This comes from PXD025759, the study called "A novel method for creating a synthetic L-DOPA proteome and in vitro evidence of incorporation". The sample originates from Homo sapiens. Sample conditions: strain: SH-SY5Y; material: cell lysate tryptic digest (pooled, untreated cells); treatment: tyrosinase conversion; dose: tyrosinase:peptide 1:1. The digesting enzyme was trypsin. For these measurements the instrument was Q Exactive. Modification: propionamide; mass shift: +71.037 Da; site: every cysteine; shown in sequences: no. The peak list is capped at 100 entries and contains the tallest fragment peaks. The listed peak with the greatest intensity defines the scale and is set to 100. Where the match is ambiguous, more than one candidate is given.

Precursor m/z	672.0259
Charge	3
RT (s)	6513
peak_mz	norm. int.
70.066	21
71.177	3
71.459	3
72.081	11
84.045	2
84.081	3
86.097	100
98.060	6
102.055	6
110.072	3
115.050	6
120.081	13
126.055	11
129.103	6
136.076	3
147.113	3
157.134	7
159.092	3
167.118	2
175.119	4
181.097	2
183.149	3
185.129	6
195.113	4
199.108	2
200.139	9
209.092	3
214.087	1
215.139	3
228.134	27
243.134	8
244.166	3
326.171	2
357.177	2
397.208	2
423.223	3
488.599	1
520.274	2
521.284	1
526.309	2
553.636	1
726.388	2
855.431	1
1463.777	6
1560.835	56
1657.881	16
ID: (carb)-AIEPPPLDAVIEAEHTLR
Probability correct: 85%
Mods: carbamylation on the N-terminus; Share of listed intensity explained: 78%; Backbone bonds with an ion: 9 of 17; Source protein: ATP-dependent RNA helicase A (DHX9, Q08211); Observed mass: 2013.056 Da; Order not shown by the fragments: P6-I11, A13-E14, H15-L17
Fragment annotation:
immonium L/I 86.097
y(14) 1560.835
b(2) 228.134
immonium P 70.066
y(15) 1657.881
immonium V 72.081
a(2) 200.139
internal IE 243.134
y(13) 1463.777
immonium E 102.055
b(1) 115.050
internal PP 195.113
y(1) 175.119
internal TL 215.139
immonium H 110.072
internal PPLD 423.223
internal PPPLD 520.274
y(6) 726.388
internal PP-CO 167.118
b(3) 357.177
y(4) 526.309
immonium E-H2O 84.045
internal PLD 326.171
internal PLDA 397.208
y(7) 855.431